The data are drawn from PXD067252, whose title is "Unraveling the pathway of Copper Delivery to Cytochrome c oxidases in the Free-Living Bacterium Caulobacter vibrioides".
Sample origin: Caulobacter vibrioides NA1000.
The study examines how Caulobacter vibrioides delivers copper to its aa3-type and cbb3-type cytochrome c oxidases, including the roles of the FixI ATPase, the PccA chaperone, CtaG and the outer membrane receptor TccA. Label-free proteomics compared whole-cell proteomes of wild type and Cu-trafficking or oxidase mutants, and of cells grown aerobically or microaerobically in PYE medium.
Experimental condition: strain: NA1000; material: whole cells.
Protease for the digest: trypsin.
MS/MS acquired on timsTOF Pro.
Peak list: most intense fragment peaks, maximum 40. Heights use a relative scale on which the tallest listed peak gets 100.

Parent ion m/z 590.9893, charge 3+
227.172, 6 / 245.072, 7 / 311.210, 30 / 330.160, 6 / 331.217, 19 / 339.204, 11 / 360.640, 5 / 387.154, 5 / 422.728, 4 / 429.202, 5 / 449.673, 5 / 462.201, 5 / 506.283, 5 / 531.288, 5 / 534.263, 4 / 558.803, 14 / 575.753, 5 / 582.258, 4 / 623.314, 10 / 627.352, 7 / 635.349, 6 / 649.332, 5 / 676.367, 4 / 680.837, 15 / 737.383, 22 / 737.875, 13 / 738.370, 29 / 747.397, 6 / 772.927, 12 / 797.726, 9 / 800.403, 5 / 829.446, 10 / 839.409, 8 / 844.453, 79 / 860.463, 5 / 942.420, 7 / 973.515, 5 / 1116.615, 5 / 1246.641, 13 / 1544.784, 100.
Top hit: LLALDEGAAC[+57.0215]LVVDRR [probable]
Monoisotopic mass: 1769.9458 Da | Matched intensity: 41% | Backbone bonds with an ion: 7 of 15 | Protein match: Histidine utilization repressor (CCNA_01013, A0A0H3C748) | Location: 190-205 | Observed mass: 1769.946 Da | Residues the ladder does not order: G7-D14
Ion assignments:
227.172	b2
331.217	y2
429.202	internal ALDE
558.803	y10^2
623.314	y11^2
627.352	y5-NH3
680.837	y12^2
737.383	y13^2
829.446	y15^2
1116.615	y10
1544.784	y14